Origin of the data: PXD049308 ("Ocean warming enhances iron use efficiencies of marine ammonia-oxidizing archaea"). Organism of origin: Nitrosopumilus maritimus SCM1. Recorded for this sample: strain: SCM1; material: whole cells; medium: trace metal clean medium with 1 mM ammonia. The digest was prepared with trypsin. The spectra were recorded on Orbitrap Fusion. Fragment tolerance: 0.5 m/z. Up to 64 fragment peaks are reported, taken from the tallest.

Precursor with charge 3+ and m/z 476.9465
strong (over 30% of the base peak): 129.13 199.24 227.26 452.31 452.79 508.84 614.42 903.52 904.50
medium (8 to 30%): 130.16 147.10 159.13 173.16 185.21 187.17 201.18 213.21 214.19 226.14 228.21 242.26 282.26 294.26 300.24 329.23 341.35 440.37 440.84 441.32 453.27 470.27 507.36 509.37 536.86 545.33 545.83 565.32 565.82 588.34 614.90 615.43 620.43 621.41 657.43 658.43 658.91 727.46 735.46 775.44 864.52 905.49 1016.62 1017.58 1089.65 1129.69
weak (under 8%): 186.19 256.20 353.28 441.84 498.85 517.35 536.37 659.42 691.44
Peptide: LSVLLPDRPGSFK 0.99
Modifications: none | Monoisotopic mass: 1427.8136 Da | Explained intensity: 42% | Backbone bonds with an ion: 7 of 12 | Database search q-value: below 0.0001 | Source protein: threonine ammonia-lyase (Nmar_0848, A9A5N3) | Neutral mass: 1427.818 Da | Residues whose order the peaks leave open: L1-S2, P6-D7, R8-S11
Peak assignments: y1-H2O = 129.13 | y1 = 147.10 | a2 = 173.16 | b2 = 201.18 | b3-H2O = 282.26 | y2 = 294.26 | b3 = 300.24 | y8(2+) = 452.31 | y9(2+) = 508.84 | y5-H2O = 517.35 | y10(2+) = 565.32 | y11(2+) = 614.90 | y6 = 691.44 | y8 = 903.52 | y8+i = 904.50 | y9 = 1016.62 | y9+i = 1017.58 | y10 = 1129.69